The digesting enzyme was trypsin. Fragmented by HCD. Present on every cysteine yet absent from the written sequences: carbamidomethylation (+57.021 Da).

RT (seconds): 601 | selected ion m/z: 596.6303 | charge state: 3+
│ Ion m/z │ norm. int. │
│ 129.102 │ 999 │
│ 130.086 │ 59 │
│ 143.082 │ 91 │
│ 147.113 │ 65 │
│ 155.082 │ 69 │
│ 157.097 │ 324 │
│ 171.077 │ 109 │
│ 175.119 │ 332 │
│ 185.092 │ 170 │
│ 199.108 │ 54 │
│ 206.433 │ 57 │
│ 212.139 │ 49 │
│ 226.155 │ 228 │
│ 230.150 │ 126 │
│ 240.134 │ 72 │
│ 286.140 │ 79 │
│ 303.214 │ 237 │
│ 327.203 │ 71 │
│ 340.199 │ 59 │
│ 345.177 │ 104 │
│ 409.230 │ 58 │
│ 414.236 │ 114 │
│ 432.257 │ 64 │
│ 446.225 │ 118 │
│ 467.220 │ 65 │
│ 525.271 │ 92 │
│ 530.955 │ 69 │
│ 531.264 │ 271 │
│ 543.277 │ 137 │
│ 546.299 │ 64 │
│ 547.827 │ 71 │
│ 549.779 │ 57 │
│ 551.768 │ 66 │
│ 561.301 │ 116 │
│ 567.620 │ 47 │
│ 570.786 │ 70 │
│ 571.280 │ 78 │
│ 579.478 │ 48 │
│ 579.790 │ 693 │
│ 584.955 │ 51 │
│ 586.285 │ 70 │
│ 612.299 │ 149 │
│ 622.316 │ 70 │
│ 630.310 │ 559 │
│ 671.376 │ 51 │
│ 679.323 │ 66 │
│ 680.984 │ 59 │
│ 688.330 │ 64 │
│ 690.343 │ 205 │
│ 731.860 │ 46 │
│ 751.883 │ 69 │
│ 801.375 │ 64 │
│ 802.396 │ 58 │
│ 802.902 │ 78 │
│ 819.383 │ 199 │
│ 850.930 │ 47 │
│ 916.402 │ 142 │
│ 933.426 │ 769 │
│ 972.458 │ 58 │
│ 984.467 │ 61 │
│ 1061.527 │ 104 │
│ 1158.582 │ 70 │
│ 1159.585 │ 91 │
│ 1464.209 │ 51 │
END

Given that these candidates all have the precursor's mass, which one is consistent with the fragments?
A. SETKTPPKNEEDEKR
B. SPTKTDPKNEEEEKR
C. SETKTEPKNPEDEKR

B, namely SPTKTDPKNEEEEKR. In terms of matched b and y ions, the counts are 5 for A, 20 for B and 5 for C.

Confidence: 99%
Peak identities: 157.097 a2+, 175.119 y1+, 185.092 b2+, 199.108 b4-NH3++, 212.139 internal-TK-H2O, 226.155 internal-PK, 230.150 internal-TK, 286.140 b3+, 303.214 y2+, 327.203 internal-PTK, 340.199 internal-PKN, 345.177 internal-KTD, 414.236 b4+, 432.257 y3+, 446.225 internal-TKTD, 467.220 y7++, 531.264 y8++, 543.277 internal-PTKTD, 549.779 b10++, 561.301 y4+, 567.620 y14+++, 570.786 y9-H2O++, 571.280 y9-NH3++, 579.790 y9++, 612.299 b6-H2O+, 630.310 b6+, 679.323 y11-NH3++, 690.343 y5+, 751.883 y12++, 801.375 y6-H2O+, 802.396 y13++, 802.902 y13++ M+1, 819.383 y6+, 850.930 y14++, 916.402 y7-NH3+, 933.426 y7+, 1061.527 y8+, 1158.582 y9+, 1159.585 y9+ M+1